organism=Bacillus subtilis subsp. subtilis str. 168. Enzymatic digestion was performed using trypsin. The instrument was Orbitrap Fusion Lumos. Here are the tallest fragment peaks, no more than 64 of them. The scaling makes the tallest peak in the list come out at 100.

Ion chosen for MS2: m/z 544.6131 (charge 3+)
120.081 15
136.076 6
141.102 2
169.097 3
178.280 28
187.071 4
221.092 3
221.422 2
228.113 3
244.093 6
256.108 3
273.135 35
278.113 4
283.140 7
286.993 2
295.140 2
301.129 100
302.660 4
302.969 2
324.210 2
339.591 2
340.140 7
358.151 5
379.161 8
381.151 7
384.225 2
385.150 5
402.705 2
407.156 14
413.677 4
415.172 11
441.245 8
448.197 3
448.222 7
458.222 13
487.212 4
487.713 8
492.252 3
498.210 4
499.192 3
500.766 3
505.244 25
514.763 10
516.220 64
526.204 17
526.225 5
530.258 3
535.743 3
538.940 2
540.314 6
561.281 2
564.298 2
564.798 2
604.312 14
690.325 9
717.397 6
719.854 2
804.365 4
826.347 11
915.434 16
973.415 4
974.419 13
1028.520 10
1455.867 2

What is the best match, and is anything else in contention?
YFHIEPQIVGPGM[Oxidation]K [secure]

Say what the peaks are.
120.081 imm. F, 136.076 imm. Y, 302.660 y6++, 384.225 y4-CH4SO+, 441.245 y5-CH4SO+, 448.197 b3+, 448.222 y4+, 458.222 b7++, 505.244 y5+, 514.763 b8++, 538.940 parent-NH3+++, 540.314 y6-CH4SO+, 561.281 b4+, 564.298 b9++, 564.798 b9++ M+1, 604.312 y6+, 690.325 b5+, 717.397 y7+, 915.434 b7+, 1028.520 b8+